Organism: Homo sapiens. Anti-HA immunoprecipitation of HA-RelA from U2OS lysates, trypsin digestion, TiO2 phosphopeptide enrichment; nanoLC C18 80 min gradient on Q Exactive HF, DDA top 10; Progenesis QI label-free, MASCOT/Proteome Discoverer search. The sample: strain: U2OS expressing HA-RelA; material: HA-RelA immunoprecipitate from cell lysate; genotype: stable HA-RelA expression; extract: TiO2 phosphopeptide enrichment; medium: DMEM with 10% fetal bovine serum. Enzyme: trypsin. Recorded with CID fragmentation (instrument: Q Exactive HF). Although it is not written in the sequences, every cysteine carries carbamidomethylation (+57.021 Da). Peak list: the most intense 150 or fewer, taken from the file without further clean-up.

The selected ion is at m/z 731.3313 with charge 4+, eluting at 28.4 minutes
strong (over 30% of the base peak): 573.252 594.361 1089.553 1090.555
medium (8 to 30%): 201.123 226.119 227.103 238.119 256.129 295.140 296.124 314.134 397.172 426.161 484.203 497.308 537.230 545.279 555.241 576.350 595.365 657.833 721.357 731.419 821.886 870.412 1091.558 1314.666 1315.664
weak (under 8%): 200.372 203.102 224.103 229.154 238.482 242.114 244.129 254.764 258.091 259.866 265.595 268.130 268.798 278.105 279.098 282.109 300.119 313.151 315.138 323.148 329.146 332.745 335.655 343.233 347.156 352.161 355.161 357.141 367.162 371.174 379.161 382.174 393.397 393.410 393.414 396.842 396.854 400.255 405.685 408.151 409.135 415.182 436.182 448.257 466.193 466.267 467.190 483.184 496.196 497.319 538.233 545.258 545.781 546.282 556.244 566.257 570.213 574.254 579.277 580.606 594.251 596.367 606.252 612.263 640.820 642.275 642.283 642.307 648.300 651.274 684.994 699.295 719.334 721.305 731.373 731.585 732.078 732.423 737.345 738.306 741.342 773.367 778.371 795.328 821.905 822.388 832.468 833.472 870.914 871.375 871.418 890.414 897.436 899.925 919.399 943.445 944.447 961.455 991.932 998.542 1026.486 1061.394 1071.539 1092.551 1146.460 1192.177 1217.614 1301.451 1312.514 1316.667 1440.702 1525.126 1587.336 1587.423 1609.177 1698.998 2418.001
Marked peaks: 201.12 b2, 224.10 int SGP-H2O, 226.12 int PQ, 227.10 int PE, 229.15 y2-NH3, 238.12 int SAP-H2O, 242.11 int SGP, 256.13 int SAP, 258.09 int PC, 282.11 int PSD-H2O, 296.12 int PES-H2O, 300.12 int PSD, 313.15 int PASG, 314.13 int PES, 315.14 int PES iso1, 329.15 int SGPS, 343.23 y3, 347.16 int STSA, 357.14 int GPSD, 400.26 y4, 415.18 int PEST, 448.26 int PPGPV, 496.20 int PCTH, 497.31 y5, 545.28 y10(2+), 545.78 y10(2+) iso1, 546.28 y10(2+) iso2, 573.25 int PESTSA, 574.25 int PESTSA iso1, 594.36 y6, 595.37 y6 iso1, 596.37 y6 iso2, 657.83 y12(2+), 721.31 int PQPCTH, 741.34 y13(2+), 773.37 b8, 778.37 y15-H3PO4(2+), 821.89 y16-H3PO4(2+), 822.39 y16-H3PO4(2+) iso1, 832.47 y8, 833.47 y8 iso1, 870.41 b9, 871.42 b9 iso1, 919.40 y17(2+), 1026.49 y21-H3PO4(2+), 1071.54 y10-H2O, 1089.55 y10, 1090.56 y10 iso1, 1091.56 y10 iso2, 1217.61 y11, 1314.67 y12, 1315.66 y12 iso1, 1316.67 y12 iso2, 1440.70 y14-H3PO4
Putative IDs: {"SLPESTSAPASGPSDGS(ph)PQPCTHPPGPVK": 0.98}
PTMs: phosphorylation on S17; Chemical formula: C120H189N34O47PS; Error: +2.0 ppm; Explained intensity: 66%; Bond coverage: 13 of 28; Organism: Homo sapiens